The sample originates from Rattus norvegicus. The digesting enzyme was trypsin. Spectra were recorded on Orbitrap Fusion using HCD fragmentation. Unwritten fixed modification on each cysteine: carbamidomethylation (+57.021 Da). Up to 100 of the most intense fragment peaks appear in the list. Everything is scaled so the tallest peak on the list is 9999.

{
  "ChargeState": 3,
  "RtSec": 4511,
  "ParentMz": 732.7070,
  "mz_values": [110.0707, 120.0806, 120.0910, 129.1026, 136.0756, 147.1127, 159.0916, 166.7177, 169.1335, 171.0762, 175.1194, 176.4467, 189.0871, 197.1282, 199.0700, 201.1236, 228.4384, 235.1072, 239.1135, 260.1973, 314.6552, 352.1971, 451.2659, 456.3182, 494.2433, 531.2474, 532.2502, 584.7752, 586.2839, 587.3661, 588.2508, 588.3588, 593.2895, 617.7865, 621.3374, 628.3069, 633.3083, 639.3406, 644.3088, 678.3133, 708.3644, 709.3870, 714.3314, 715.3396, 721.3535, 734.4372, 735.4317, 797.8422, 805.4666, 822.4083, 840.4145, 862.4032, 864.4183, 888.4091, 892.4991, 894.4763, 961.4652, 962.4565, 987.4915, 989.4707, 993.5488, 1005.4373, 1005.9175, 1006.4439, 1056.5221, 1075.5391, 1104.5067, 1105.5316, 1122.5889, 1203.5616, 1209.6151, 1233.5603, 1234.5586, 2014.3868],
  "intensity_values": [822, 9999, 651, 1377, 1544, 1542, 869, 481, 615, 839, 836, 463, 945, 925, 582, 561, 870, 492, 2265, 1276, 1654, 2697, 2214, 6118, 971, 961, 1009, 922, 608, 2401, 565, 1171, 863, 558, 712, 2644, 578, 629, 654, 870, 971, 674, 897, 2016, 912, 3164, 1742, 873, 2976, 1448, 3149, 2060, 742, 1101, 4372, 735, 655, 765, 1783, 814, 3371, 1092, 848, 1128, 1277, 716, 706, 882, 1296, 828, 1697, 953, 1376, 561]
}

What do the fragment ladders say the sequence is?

At charge 3+, a precursor m/z of 732.7070 gives a neutral mass of 2195.099 Da.

y fragments, read from the C-terminus, starting with one water and one proton (19.018):
y1 147.1127: +128.0949 = K
y2 260.1973: +113.0846 = L/I
y4 456.3182: +196.1209 = possibly P + V
y5 587.3661: +131.0479 = M
y6 734.4372: +147.0711 = F
y7 805.4666: +71.0294 = A
y8 892.4991: +87.0325 = S
y9 993.5488: +101.0497 = T
y10 1122.5889: +129.0401 = E
y11 1209.6151: +87.0262 = S
Mass difference, last y ion to MH+: 986.49 = a gap that this step does not resolve

For the b series, read from the N-terminus and start from a proton (1.007):
b2 239.1135: +238.1062 = possibly H + T
b3 352.1971: +113.0836 = L/I
b4 451.2659: +99.0688 = V
b6 639.3406: +188.0747 = possibly G + M, or S + T
b8 840.4145: +201.0739 = possibly N + S
b9 987.4915: +147.0770 = F
b11 1203.5616: +216.0701 = possibly D + T, or E + S

Putting the steps together: [238.1062 Da]LV[188.0747 Da][201.0739 Da]FSETSAFM[196.1209 Da]LK. This is not a full sequence. Any L could be I.

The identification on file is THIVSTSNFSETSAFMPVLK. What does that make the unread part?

The gap of 238.1062 is TH, calculated 238.107.
The gap of 188.0747 is ST, calculated 188.080.
The gap of 201.0739 is SN, calculated 201.075.
The gap of 196.1209 is PV, calculated 196.121.
Peptide mass: 2195.093 Da (calculated).

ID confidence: 99%
Matched peaks:
* 110.0707 = H immonium
* 120.0806 = F immonium
* 129.1026 = y1-H2O
* 147.1127 = y1
* 169.1335 = internal-PV-CO
* 171.0762 = internal-ST-H2O
* 189.0871 = internal-ST
* 197.1282 = internal-PV
* 235.1072 = internal-FS
* 239.1135 = b2
* 260.1973 = y2
* 352.1971 = b3
* 451.2659 = b4
* 456.3182 = y4
* 494.2433 = b9++
* 587.3661 = y5
* 593.2895 = b11-H2O++
* 621.3374 = b6-H2O
* 639.3406 = b6
* 708.3644 = b7-H2O
* 734.4372 = y6
* 805.4666 = y7
* 822.4083 = b8-H2O
* 840.4145 = b8
* 864.4183 = y16-H2O++
* 892.4991 = y8
* 987.4915 = b9
* 993.5488 = y9
* 1056.5221 = b10-H2O
* 1122.5889 = y10
* 1203.5616 = b11
* 1209.6151 = y11